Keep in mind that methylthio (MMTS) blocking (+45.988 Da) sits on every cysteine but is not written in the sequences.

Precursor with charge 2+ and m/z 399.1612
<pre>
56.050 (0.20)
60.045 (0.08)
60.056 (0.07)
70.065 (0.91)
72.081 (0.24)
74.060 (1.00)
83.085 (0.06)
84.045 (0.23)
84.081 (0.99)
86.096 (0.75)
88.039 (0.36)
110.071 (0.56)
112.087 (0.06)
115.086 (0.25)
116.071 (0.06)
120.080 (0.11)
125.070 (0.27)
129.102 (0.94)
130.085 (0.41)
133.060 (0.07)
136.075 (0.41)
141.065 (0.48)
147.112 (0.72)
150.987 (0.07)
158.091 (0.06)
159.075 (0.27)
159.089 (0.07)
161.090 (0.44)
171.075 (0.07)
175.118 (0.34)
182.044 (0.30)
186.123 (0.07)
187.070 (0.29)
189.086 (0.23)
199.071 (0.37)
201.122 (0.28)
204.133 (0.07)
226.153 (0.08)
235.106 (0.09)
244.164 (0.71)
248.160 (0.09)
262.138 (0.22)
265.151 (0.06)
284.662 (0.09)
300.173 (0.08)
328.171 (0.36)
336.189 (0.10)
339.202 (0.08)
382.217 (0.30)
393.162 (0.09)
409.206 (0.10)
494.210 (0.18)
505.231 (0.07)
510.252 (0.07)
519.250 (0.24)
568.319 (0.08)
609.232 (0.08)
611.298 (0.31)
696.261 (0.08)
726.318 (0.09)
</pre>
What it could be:
1. TSDTCPK (secure)
Modifications: only the fixed ones; Formula: C30H52N8O13S2; Theoretical neutral mass: 796.3095 Da; Error: -2.1 ppm; Cleavages seen: 6 of 6; Measured neutral mass: 796.308 Da; Residues whose order the peaks leave open: none
Labelled peaks: 60.045 -> immonium S, 70.065 -> immonium P, 74.060 -> a1, 84.081 -> immonium K-NH3, 88.039 -> immonium D, 129.102 -> y1-H2O, 130.085 -> y1-NH3, 147.112 -> y1, 161.090 -> a2, 171.075 -> b2-H2O, 189.086 -> b2, 226.153 -> y2-H2O, 244.164 -> y2, 393.162 -> y3, 494.210 -> y4, 609.232 -> y5, 696.261 -> y6

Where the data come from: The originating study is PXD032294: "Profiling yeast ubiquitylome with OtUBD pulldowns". Sample: Saccharomyces cerevisiae. Conditions of this sample: material: whole cell lysate, affinity pulldown eluate; medium: YPD; time: mid-exponential phase. Proteins were subjected to digestion with trypsin. For these measurements the instrument was Q Exactive.